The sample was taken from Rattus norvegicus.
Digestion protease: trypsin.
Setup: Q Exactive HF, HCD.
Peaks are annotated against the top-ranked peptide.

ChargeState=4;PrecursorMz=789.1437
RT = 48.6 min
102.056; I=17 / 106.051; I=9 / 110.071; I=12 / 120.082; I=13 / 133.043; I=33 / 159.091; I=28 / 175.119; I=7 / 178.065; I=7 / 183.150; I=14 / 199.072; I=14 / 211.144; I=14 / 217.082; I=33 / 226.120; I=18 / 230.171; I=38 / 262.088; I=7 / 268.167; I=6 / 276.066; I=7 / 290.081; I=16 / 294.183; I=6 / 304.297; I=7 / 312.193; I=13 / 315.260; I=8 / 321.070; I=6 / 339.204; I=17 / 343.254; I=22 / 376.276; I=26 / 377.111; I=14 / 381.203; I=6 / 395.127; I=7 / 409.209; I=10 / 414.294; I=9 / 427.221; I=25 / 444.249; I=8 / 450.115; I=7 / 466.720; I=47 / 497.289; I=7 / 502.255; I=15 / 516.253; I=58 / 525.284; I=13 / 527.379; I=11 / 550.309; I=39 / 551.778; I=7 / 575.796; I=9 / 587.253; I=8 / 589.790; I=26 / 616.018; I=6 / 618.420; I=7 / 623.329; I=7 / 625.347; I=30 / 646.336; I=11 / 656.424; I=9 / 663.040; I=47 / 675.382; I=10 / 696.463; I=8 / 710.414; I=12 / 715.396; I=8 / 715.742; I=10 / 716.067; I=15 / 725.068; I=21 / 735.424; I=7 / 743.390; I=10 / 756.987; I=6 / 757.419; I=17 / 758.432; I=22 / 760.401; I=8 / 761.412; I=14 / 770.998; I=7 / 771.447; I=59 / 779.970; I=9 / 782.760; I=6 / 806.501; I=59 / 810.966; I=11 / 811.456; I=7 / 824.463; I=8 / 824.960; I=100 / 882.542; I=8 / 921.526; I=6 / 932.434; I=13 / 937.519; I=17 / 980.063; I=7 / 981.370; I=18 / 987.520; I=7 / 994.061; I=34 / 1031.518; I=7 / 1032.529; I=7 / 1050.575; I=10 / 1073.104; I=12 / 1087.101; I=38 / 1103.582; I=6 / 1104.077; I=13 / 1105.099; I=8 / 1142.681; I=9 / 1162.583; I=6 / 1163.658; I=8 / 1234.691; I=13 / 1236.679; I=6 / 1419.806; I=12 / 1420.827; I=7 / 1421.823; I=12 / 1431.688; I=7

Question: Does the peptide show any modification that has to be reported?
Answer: Yes, it is modified: a TMT 6/10/11-plex tag on the N-terminus, a TMT 6/10/11-plex tag on K10, carbamidomethylation on C19 and carbamidomethylation on C20.

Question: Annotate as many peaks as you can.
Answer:
y1 +S 106.05
y3 +C[Carbamidomethyl]E 395.13
y8 981.37
b3 +[TMT6plex]-YET 623.33
b5(2+) +HG 409.21
b6 +D 932.43
b6(2+) 466.72
b7 +V 1031.52
b7(2+) 516.25
b8(2+) +F 589.79
b9(2+) +I 646.34
b10(2+) +K[TMT6plex] 824.96
b10(3+) 550.31
b12(2+) +PQ 937.52
b12(3+) 625.35
b13(2+) +L 994.06
b13(3+) 663.04
b14(2+) +W 1087.10
b14(3+) 725.07
b15(3+) +P 757.42
y2-H2O 217.08
y3-H2O 377.11
internal PL-CO 183.15
internal PL 211.14
internal PQ 226.12
internal C[Carbamidomethyl]E-CO 262.09
internal DC[Carbamidomethyl] 276.07
internal C[Carbamidomethyl]E 290.08
internal PLT-H2O 294.18
internal PLT 312.19
internal C[Carbamidomethyl]C[Carbamidomethyl] 321.07
internal PQL 339.20
internal PLTD 427.22
internal C[Carbamidomethyl]C[Carbamidomethyl]E 450.12
internal PQLW 525.28
internal PLTDC[Carbamidomethyl] 587.25
internal FIK[TMT6plex] 618.42
internal IK[TMT6plex]PQ 696.46
internal PQLWPL 735.42
Imm-E 102.06
Imm-H 110.07
Imm-F 120.08
Imm-C(cam) 133.04
Imm-W 159.09
intact tag 230.17
b7+i 1032.53

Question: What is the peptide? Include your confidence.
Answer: [TMT6plex]-YETHGDVFIK[TMT6plex]PQLWPLTDC[Carbamidomethyl]C[Carbamidomethyl]ES
Certainty: very strong, 99%

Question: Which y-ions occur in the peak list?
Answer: y1, y3 and y8.

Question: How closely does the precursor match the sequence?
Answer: Theoretical m/z 789.1411; mass error +3.3 ppm.

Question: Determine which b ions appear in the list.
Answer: b3, b5, b6, b7, b8, b9, b10, b12, b13, b14 and b15.

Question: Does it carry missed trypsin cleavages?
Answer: It has none.